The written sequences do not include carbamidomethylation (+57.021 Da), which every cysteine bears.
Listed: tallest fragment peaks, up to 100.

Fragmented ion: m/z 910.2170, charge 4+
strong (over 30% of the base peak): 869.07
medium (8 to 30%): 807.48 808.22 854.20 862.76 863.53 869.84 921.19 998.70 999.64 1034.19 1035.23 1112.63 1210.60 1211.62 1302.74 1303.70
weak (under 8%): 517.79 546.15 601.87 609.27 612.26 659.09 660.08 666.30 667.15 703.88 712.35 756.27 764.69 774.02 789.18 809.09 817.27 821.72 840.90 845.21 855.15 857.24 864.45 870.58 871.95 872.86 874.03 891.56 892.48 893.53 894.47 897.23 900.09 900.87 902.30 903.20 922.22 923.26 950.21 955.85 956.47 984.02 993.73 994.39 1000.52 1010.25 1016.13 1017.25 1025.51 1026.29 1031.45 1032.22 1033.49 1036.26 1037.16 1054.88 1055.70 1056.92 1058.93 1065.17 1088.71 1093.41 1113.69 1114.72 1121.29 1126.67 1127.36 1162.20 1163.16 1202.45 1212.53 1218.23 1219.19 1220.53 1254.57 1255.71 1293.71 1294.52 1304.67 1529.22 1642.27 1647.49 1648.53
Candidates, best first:
1. M[Oxidation]LDAVIDFLPSPVDIPPVQGIDENDEEKKLER	90%
Modified residues: oxidation on M1; Monoisotopic mass: 3636.8233 Da; Intensity explained: 50%; From protein: Elongation factor G (fusA, A0A2N4TKK0); Residues the ladder does not order: M1-V5, P10-S11, P12-V13, P16-R32
Identified fragments: b5 546.15 | b6 659.09 | b6 iso1 660.08 | b7 774.02 | y21^3 807.48 | y23-H2O^3 862.76 | y23^3 869.07 | b8-H2O 903.20 | b8 921.19 | b8 iso1 922.22 | y17^2 998.70 | b9 1034.19 | b9 iso1 1035.23 | y18^2 1054.88 | y19^2 1112.63 | y21^2 1210.60 | b11 1218.23 | b11 iso1 1219.19 | y23^2 1302.74

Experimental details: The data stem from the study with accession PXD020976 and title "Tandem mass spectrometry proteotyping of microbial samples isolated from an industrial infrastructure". Proteins were proteolysed with trypsin. Measured on LTQ Orbitrap. Expect fragment mass errors of up to 0.5 m/z.